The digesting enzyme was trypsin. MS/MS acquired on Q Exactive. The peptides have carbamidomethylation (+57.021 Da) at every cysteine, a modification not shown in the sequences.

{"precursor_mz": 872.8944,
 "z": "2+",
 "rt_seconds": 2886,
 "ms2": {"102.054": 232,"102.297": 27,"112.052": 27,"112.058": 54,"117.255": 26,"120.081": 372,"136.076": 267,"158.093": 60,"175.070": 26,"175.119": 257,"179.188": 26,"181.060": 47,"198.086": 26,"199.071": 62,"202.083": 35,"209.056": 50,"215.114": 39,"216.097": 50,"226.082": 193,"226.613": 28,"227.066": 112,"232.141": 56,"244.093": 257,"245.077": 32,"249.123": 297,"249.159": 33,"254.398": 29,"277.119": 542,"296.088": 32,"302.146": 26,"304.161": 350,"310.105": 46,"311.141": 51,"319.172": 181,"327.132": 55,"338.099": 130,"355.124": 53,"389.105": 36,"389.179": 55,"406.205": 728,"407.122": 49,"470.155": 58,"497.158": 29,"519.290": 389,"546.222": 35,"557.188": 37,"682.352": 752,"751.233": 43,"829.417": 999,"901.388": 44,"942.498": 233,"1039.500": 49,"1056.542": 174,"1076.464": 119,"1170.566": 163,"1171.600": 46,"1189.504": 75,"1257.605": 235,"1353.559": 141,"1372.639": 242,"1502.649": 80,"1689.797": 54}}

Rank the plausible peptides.
ENEDSNNLFYISSGR
Certainty: high, 99%

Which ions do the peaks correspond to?
175.119 [y1], 232.141 [y2], 319.172 [y3], 406.205 [y4], 519.290 [y5], 682.352 [y6], 829.417 [y7], 942.498 [y8], 1056.542 [y9], 1257.605 [y11], 1372.639 [y12], 244.093 [b2], 158.093 [y1-NH3], 215.114 [y2-NH3], 302.146 [y3-NH3], 389.179 [y4-NH3], 226.082 [b2-H2O], 227.066 [b2-NH3], 355.124 [b3-H2O], 470.155 [b4-H2O], 557.188 [b5-H2O], 102.054 [a1], 216.097 [a2], 175.070 [int(SS)], 202.083 [int(SN)], 245.077 [int(ED)], 311.141 [int(FY)], 120.081 [imm F], 136.076 [imm Y]

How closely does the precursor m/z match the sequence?
From the calculated m/z, 872.8923, an error of +2.4 ppm follows.

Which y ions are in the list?
y1, y2, y3, y4, y5, y6, y7, y8, y9, y11 and y12.